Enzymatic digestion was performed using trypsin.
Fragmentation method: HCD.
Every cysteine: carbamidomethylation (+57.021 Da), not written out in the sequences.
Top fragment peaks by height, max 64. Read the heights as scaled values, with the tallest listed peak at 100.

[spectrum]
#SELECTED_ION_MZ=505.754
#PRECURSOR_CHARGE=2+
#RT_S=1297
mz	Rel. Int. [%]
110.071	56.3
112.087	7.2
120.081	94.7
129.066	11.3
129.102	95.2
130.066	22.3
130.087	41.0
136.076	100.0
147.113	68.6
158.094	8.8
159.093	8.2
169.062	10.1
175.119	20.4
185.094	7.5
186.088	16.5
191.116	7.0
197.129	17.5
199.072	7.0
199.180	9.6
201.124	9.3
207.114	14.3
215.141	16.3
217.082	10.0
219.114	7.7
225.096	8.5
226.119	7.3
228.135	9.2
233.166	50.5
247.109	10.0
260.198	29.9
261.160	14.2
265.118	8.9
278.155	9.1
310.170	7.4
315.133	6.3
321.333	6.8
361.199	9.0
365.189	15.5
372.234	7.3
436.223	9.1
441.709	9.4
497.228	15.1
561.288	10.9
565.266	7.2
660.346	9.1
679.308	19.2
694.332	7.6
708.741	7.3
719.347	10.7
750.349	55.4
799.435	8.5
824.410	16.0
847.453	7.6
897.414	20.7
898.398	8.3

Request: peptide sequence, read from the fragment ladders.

Precursor neutral mass is 1009.493 Da (m/z 505.754, charge state 2+).

The y-ion series, read from the C-terminus, with a start of 19.018 (water plus a proton):
y1 147.113: +128.095 = K
y2 278.155: +131.042 = M
y3 365.189: +87.034 = S
y4 436.223: +71.034 = A
y5 565.266: +129.043 = E
y6 679.308: +114.042 = N
y7 750.349: +71.041 = A
y8 897.414: +147.065 = F
Remaining mass between the last y ion and MH+: 113.09 = L/I

Match: LFANEASMK, calculated mass 1009.490 Da. These steps cannot tell L from I.

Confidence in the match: secure, 99%
Peak labels:
| m/z | ion |
|---|---|
| 147.11 | y1 +K |
| 278.16 | y2 +M |
| 365.19 | y3 +S |
| 436.22 | y4 +A |
| 565.27 | y5 +E |
| 679.31 | y6 +N |
| 750.35 | y7 +A |
| 897.41 | y8 +F |
| 261.16 | b2 +LF |
| 129.10 | y1-H2O |
| 130.09 | y1-NH3 |
| 233.17 | a2 |
| 315.13 | int. ANE |
| 120.08 | imm. F |